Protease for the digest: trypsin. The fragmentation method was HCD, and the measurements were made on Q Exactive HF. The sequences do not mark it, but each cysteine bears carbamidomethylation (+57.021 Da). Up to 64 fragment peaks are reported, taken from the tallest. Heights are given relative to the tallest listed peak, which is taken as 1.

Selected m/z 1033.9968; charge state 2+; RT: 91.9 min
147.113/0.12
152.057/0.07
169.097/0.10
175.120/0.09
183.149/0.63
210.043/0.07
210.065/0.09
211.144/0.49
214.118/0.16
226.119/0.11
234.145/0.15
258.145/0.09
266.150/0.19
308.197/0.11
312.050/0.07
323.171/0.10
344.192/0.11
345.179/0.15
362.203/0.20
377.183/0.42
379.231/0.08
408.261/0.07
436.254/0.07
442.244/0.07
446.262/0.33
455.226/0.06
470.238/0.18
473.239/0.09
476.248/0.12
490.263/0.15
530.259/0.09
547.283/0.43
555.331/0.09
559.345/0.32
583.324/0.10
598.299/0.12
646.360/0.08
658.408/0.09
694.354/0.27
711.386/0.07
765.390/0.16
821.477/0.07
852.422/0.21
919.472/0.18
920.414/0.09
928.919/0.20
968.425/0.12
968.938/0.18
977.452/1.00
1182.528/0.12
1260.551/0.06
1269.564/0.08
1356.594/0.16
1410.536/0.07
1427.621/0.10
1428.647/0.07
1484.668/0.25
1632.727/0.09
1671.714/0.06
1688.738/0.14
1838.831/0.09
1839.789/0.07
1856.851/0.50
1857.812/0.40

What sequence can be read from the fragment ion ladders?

Precursor: m/z 1033.9968; charge: 2+; neutral mass: 2065.979 Da.

From a start of water plus a proton (19.018), the y ions read from the C-terminal end:
y1 147.113: +128.095 = K
y2 234.145: +87.032 = S
y3 362.203: +128.058 = Q
y4 490.263: +128.060 = Q
y5 547.283: +57.020 = G
y6 694.354: +147.071 = F
y7 765.390: +71.036 = A
y8 852.422: +87.032 = S
y? 1182.528: +330.106 = a gap, left open
y? 1269.564: +87.036 = S
y? 1356.594: +87.030 = S
y? 1427.621: +71.027 = A
y? 1688.738: +261.117 = a gap consistent with F + N
End of the y ladder to MH+: 378.25 = a gap, left open

Starting from a proton (1.007), the b series reads from the N-terminus:
b2 211.144: +210.137 = a gap consistent with L/I + P
b3 308.197: +97.053 = P
b4 379.231: +71.034 = A
b5 436.254: +57.023 = G
b6 583.324: +147.070 = F
b? 711.386: +128.062 = a gap consistent with Q, or A + G

b 583.324 plus y 1427.621 differs from the neutral mass plus two protons by 57.05 = G

The steps fix [210.137 Da]PAGFGASS[330.106 Da]SAFGQQSK, where a mass stands for residues that they leave open.

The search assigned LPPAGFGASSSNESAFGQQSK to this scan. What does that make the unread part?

- LP: calculated 210.137, observed 210.137
- SNE: calculated 330.118, observed 330.106
The whole peptide comes to 2065.970 Da, against 2065.979 measured.

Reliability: very strong, 99%
Fragment annotation: 147.113 -> y1 | 169.097 -> internal PA | 183.149 -> a2 | 211.144 -> b2 | 226.119 -> internal PAG | 234.145 -> y2 | 266.150 -> internal PPA | 308.197 -> b3 | 323.171 -> internal PPAG | 344.192 -> y3-H2O | 345.179 -> y3-NH3 | 362.203 -> y3 | 379.231 -> b4 | 408.261 -> a5 | 436.254 -> b5 | 470.238 -> internal PPAGF | 473.239 -> y4-NH3 | 490.263 -> y4 | 530.259 -> y5-NH3 | 547.283 -> y5 | 555.331 -> a6 | 583.324 -> b6 | 694.354 -> y6 | 711.386 -> b8 | 765.390 -> y7 | 852.422 -> y8 | 920.414 -> y19-NH3++ | 928.919 -> y19++ | 968.938 -> y20-NH3++ | 977.452 -> y20++ | 1182.528 -> y11 | 1269.564 -> y12 | 1356.594 -> y13 | 1427.621 -> y14 | 1484.668 -> y15 | 1671.714 -> y17-NH3 | 1688.738 -> y17 | 1838.831 -> y19-H2O | 1839.789 -> y19-NH3 | 1856.851 -> y19